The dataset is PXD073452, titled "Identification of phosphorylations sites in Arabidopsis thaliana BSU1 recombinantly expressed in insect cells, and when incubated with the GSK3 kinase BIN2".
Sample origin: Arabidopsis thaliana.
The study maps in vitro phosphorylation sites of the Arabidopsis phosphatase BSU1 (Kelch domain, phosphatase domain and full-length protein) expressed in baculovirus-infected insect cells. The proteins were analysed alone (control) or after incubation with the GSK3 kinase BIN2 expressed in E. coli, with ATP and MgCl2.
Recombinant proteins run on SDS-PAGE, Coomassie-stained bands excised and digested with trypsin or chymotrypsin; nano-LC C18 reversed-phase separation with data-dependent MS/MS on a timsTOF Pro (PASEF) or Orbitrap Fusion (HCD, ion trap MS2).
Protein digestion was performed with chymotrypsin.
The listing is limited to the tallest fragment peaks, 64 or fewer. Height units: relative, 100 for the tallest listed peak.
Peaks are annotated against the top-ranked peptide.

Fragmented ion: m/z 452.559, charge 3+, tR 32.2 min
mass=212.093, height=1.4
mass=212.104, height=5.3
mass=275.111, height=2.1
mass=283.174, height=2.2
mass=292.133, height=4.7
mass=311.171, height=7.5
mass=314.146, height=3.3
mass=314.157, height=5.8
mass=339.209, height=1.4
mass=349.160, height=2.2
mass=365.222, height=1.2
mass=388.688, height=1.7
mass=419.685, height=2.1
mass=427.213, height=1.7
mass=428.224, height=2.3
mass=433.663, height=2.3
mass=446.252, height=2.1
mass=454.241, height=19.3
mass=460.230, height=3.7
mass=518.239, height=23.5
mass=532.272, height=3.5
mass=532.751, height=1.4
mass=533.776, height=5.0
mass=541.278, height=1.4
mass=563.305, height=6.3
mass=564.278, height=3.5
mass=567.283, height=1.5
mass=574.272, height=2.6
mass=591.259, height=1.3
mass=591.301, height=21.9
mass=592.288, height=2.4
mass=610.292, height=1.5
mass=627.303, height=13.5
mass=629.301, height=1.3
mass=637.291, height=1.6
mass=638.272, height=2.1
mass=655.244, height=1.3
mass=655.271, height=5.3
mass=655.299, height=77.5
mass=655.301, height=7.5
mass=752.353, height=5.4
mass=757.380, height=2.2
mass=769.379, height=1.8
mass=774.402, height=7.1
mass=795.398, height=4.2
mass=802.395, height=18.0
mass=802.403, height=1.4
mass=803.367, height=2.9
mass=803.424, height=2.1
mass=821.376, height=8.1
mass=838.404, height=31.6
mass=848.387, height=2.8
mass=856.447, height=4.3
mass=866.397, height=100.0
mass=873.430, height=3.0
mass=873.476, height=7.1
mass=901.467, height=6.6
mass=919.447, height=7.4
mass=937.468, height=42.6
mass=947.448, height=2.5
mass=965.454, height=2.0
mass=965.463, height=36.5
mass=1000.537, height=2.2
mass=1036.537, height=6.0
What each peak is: int(PN) (212.104), y2 (292.133), int(PNV) (311.171), int(HPN) (349.160), b4-CH4SO (454.241), b4 (518.239), b5-CH4SO (591.301), a5 (627.303), b5-H2O (637.291), b5-NH3 (638.272), b5 (655.299), b6 (752.353), b7-CH4SO (802.395), a7 (838.404), b7-H2O (848.387), b7 (866.397), b8-CH4SO (901.467), a8 (937.468), b8-H2O (947.448), b8 (965.463), b9-CH4SO (1000.537)
Top candidate: RVM[+15.9949]DHPNVVC[+57.0215]L
Confidence: confident
Other candidates: none in contention
Modified residues: oxidation on M3 and carbamidomethylation on C10; Monoisotopic mass: 1354.6486 Da; Backbone bonds with an ion: 6 of 10; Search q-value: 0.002; Precursor neutral mass: 1354.655 Da; Termini: one end was not made by the enzyme; Stretches of unproven order: R1-D4, C10-L11